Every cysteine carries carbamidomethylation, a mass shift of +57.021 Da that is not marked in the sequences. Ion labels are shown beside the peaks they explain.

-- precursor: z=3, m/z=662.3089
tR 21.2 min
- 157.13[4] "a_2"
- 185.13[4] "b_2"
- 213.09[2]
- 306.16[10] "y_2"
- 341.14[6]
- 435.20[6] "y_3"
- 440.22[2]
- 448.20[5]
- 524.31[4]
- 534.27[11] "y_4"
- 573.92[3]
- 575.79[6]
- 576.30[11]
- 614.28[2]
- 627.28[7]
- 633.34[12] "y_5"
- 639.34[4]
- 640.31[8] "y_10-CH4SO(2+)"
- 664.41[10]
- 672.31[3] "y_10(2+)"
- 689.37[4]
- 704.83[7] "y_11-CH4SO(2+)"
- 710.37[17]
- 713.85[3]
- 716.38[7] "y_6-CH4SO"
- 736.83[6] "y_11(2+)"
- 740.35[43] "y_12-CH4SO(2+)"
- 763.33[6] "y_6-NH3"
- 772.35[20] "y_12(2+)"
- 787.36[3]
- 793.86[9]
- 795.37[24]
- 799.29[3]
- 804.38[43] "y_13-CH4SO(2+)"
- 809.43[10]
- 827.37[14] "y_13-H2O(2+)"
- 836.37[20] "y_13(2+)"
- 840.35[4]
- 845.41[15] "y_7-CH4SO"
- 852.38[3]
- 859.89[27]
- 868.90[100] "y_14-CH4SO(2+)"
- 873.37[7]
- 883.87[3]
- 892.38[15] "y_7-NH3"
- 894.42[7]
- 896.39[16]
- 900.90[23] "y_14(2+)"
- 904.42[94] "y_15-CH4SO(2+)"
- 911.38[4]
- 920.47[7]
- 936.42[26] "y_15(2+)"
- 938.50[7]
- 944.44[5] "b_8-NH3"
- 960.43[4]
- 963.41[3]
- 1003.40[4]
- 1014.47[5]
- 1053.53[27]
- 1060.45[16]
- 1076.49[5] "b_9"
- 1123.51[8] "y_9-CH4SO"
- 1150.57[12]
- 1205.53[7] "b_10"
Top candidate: LAEQAERYDEM[+15.9949]VVEMR
Certainty: very strong, 99%
Close rivals: n/a
Mods: oxidation on M11; Mass error: +0.9 ppm; Cleavages seen: 12 of 15; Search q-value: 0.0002; Measured neutral mass: 1983.905 Da; Residues whose order the peaks leave open: R7-D9, M15-R16
Probably mixed in: ATPDQVADYTLK [z=2] - y_4 524.31, y_5 639.34, y_6 710.37, y_7 809.43

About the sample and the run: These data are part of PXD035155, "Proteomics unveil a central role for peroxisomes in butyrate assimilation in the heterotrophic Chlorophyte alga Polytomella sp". The sample was obtained from Polytomella sp. SAG 198.80. Conditions of this sample: strain: SAG 198.80; material: cells; medium: HBP medium with butyrate (1 gC/L); time: exponential growth phase. Enzymatic digestion was performed using trypsin. The data come from Q Exactive HF.